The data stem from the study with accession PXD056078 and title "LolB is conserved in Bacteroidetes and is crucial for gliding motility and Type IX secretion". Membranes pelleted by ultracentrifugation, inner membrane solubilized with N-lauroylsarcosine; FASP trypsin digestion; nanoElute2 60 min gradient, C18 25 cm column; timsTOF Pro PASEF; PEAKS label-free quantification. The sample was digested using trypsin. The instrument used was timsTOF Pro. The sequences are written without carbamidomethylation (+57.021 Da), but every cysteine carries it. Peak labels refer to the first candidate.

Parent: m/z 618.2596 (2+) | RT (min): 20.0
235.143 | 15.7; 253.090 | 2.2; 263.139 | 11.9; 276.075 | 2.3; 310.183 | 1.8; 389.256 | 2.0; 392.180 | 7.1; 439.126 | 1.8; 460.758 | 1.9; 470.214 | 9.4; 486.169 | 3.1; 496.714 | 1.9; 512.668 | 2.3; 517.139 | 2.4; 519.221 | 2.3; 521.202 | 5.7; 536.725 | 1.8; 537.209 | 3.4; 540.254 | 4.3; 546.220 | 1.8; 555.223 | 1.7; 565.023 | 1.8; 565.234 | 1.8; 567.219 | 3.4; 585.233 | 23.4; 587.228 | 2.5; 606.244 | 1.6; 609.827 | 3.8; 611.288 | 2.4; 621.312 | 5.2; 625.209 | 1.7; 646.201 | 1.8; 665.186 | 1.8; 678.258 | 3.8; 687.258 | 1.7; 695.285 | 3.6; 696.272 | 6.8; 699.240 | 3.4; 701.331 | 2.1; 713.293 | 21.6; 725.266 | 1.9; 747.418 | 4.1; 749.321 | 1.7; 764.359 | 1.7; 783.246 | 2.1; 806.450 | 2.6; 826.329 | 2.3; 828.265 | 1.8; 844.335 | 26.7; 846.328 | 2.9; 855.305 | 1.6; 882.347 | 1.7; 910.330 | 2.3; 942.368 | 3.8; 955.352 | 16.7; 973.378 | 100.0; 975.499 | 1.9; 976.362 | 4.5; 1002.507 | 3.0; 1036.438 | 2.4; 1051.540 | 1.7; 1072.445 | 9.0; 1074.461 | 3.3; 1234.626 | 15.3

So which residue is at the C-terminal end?
Lysine, K.

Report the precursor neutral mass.
1234.505 Da [(m/z − 1.00728) × 2].

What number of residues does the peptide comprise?
9 residues long.

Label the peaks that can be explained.
m/z 235.14: a2
m/z 263.14: b2
m/z 392.18: b3
m/z 439.13: int DCY
m/z 536.73: y8++
m/z 567.22: y4-H2O
m/z 585.23: y4
m/z 695.29: y5-H2O
m/z 696.27: y5-NH3
m/z 713.29: y5
m/z 826.33: y6-H2O
m/z 844.34: y6
m/z 973.38: y7
m/z 1072.45: y8

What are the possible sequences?
YVEMQDCYK, probability 0.99